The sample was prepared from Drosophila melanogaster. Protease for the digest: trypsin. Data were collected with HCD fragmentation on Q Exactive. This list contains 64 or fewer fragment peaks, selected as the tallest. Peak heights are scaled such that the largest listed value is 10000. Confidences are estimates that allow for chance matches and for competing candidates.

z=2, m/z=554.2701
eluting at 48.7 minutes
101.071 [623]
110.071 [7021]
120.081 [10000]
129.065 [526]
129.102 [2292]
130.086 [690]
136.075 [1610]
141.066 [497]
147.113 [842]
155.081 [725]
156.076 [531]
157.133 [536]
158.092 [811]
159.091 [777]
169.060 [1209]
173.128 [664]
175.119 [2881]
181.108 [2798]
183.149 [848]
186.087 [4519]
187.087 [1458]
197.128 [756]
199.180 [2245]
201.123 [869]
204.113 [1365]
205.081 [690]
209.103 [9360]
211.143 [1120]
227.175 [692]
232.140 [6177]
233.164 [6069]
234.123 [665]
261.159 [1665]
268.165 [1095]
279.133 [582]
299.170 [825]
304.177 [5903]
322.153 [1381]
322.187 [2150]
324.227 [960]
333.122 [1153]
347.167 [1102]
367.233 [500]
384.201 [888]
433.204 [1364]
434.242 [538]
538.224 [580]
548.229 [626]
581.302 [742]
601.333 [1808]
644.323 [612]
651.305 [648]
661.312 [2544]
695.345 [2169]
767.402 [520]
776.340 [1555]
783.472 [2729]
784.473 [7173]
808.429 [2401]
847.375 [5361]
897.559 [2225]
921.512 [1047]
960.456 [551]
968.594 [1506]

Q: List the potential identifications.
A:
- FLADLDEER [99%]

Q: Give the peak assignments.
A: immonium F = 120.081, y1-NH3 = 158.092, y1 = 175.119, a2 = 233.164, b2 = 261.159, y5-H2O^2 = 322.153, y3 = 433.204, y4 = 548.229, y5 = 661.312, y6 = 776.340, y7 = 847.375, y8 = 960.456